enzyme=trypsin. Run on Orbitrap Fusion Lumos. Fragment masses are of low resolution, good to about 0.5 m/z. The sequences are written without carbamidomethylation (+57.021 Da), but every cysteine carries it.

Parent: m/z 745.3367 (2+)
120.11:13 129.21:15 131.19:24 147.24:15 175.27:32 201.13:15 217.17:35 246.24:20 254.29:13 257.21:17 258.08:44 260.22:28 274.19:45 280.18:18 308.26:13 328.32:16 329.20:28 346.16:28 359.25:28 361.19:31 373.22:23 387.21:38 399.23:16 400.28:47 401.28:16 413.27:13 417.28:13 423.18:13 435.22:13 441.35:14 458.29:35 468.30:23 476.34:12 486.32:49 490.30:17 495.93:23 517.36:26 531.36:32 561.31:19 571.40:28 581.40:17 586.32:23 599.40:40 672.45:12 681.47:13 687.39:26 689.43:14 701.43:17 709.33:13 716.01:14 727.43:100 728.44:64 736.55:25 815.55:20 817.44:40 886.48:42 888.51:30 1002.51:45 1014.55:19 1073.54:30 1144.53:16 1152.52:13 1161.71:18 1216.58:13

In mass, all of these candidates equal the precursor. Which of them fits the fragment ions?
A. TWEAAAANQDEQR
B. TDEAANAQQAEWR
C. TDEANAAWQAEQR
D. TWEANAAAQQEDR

B, sequence TDEAANAQQAEWR.

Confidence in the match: confident, 99%
Peaks accounted for: 175.27 -> y1 | 217.17 -> b2 | 346.16 -> b3 | 361.19 -> y2 | 399.23 -> b4-H2O | 417.28 -> b4 | 490.30 -> y3 | 561.31 -> y4 | 689.43 -> y5 | 736.55 -> precursor-H2O 2+ | 817.44 -> y6 | 888.51 -> y7 | 1002.51 -> y8 | 1073.54 -> y9 | 1144.53 -> y10